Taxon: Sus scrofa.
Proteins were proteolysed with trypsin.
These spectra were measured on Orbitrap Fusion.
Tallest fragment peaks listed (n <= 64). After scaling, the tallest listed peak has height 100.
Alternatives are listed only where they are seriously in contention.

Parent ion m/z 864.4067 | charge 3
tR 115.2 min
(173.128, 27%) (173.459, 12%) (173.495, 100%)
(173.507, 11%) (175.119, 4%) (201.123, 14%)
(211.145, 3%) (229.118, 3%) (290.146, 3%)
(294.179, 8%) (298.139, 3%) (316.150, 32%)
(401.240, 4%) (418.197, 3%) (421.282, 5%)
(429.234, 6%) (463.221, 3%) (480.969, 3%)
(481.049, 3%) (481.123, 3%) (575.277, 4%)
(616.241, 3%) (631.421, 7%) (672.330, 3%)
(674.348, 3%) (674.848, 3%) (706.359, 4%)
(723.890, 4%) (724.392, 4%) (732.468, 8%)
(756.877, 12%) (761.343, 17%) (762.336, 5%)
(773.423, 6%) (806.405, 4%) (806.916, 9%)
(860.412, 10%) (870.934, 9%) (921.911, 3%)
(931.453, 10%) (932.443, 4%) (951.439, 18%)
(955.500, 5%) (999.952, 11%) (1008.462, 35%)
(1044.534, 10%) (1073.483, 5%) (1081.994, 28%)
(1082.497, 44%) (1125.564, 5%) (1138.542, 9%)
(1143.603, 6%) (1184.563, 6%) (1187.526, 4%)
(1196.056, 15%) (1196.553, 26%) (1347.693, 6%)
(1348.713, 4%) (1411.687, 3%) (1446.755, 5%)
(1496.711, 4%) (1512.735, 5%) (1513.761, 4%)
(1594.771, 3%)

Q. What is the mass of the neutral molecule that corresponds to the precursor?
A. Subtract 1.00728 from the m/z and multiply the result by 3: 2590.198 Da.

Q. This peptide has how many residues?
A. Number of residues: 21.

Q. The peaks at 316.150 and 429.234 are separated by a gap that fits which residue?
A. Observed 113.084, residue mass 113.084, matched to leucine or isoleucine (L/I).

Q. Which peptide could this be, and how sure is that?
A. SLDLFNC[Carboxymethyl]EVTNLNDYRENVFK
P(correct): 99%

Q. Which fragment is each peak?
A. 294.18 = y2, 955.50 = y7, 1184.56 = y9, 1411.69 = y11, 706.36 = y11^2, 1512.74 = y12, 756.88 = y12^2, 806.41 = y13^2, 870.93 = y14^2, 951.44 = y15^2, 1008.46 = y16^2, 1081.99 = y17^2, 1138.54 = y18^2, 1196.06 = y19^2, 201.12 = b2, 316.15 = b3, 429.23 = b4, 1594.77 = y13-NH3, 999.95 = y16-NH3^2, 1073.48 = y17-NH3^2, 1187.53 = y19-NH3^2, 298.14 = b3-H2O, 672.33 = b6-H2O, 173.13 = a2, 401.24 = a4, 229.12 = int(LD), 1082.50 = y17^2 isotope, 1196.55 = y19^2 isotope
Likely co-fragmented peptide: LPPLPITPGM[Oxidation]EGAGVVIAVGEGVEDR [z=3] - 175.12 = y1, 211.15 = b2, 290.15 = y2, 421.28 = b4, 575.28 = y5, 631.42 = b6, 732.47 = b7, 761.34 = y7, 860.41 = y8, 931.45 = y9, 1044.53 = y10, 1143.60 = y11, 1347.69 = b14